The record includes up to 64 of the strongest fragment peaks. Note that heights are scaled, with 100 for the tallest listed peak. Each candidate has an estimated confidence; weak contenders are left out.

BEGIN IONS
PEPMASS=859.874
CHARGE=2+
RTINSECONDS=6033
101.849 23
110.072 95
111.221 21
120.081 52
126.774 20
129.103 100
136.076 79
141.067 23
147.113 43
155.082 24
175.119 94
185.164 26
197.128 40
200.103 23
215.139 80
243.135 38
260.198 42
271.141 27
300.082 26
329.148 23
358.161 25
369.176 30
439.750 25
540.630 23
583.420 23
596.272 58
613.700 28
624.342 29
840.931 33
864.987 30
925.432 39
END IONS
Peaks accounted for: 147.113 [y1], 596.272 [y5], 925.432 [y8], 243.135 [b2], 358.161 [b3], 129.103 [y1-H2O], 215.139 [a2], 136.076 [immonium Y]
Proposed peptide: IEDSDYATEVSNM[Oxidation]TK
How sure: 0.90
PTMs: oxidation on M13
Molecular formula: C70H111N17O31S
Monoisotopic mass: 1717.7353 Da
Bonds covered: 5 of 14
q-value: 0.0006
Neutral mass: 1717.733 Da
Order not fixed by the main ion series: I1-E2, S4-A7, T8-V10, S11-T14

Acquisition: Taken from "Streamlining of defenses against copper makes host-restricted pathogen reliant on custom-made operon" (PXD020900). Derived from Bordetella bronchiseptica. Sample details: material: cells; medium: Stainer-Scholte medium. Proteolysis: trypsin. Instrument of acquisition: Q Exactive.